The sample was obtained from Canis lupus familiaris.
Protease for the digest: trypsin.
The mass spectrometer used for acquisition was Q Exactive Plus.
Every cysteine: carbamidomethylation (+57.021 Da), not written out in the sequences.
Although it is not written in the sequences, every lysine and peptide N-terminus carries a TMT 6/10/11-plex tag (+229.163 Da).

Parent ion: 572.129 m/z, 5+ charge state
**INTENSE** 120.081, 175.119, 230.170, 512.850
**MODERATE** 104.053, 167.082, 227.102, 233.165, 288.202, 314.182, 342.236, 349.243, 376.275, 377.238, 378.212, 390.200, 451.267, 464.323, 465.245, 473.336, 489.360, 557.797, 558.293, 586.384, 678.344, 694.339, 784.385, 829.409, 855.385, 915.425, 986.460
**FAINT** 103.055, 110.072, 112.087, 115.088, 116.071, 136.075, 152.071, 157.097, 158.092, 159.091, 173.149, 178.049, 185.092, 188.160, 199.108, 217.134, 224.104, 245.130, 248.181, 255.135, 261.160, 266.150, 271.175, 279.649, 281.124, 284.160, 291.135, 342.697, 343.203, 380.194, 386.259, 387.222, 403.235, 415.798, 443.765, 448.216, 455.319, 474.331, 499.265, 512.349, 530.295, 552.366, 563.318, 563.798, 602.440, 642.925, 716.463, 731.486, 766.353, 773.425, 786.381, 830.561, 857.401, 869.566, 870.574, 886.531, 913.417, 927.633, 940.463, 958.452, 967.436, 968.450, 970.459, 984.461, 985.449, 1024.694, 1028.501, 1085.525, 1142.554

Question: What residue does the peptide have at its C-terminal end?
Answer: Lysine (K).

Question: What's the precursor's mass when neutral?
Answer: 2855.609 Da, found by subtracting 1.00728 from the m/z and multiplying the difference by 5.

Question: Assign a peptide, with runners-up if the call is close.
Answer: CPAPEMLGGPSVFIFPPKPK, 99%

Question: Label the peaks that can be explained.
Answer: 376.275 y1 +K | 415.798 y3(2+) +KP | 927.633 y4 +P | 464.323 y4(2+) | 1024.694 y5 +P | 512.850 y5(2+) | 342.236 y5(3+) | 586.384 y6(2+) +F | 642.925 y7(2+) +I | 716.463 y8(2+) +F | 390.200 b1 +C | 558.293 b3 +PA | 784.385 b5 +PE | 915.425 b6 +M | 1028.501 b7 +L | 1085.525 b8 +G | 1142.554 b9 +G | 455.319 y2-H2O | 530.295 a3 | 157.097 internal PS-CO | 167.082 internal PS-H2O | 185.092 internal PS | 199.108 internal PE-CO | 227.102 internal PE | 233.165 internal FI-CO | 245.130 internal ML | 261.160 internal FI | 266.150 internal PAP | 284.160 internal PSV | 104.053 imm(M) | 120.081 imm(F) | 230.170 intact tag

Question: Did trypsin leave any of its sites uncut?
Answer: Zero.

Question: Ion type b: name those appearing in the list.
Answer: b1, b3, b5, b6, b7, b8 and b9.